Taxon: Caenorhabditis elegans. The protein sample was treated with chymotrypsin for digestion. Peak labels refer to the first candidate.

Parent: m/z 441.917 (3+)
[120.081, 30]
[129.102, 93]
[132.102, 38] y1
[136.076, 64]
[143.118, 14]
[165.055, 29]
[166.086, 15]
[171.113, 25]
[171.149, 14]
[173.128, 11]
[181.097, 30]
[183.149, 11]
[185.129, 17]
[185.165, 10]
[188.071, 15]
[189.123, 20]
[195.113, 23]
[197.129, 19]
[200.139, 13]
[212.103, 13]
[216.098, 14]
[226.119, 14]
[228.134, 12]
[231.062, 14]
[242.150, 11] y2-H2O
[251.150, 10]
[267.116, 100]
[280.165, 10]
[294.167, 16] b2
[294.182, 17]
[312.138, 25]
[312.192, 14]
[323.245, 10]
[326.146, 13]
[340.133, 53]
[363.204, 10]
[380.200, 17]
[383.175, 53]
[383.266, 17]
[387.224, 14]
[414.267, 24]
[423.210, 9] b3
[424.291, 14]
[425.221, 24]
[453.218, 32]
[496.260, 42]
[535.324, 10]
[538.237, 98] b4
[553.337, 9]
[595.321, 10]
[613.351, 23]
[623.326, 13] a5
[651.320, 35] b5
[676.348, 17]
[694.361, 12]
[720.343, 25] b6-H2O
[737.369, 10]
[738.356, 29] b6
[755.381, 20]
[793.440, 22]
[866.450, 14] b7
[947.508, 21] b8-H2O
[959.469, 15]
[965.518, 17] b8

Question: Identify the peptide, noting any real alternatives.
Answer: RHEDLSKVVQL
Estimated probability: 99%
Competing matches: none in contention

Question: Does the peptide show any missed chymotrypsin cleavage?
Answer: Missed sites: 1, after L5.

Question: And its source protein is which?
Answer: DNA-directed RNA polymerases I and III subunit RPAC1 (rpac-40, Q9UAY9), residues 310 to 320.

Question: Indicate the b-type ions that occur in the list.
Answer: b2, b3, b4, b5, b6, b7 and b8.

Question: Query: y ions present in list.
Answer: y1.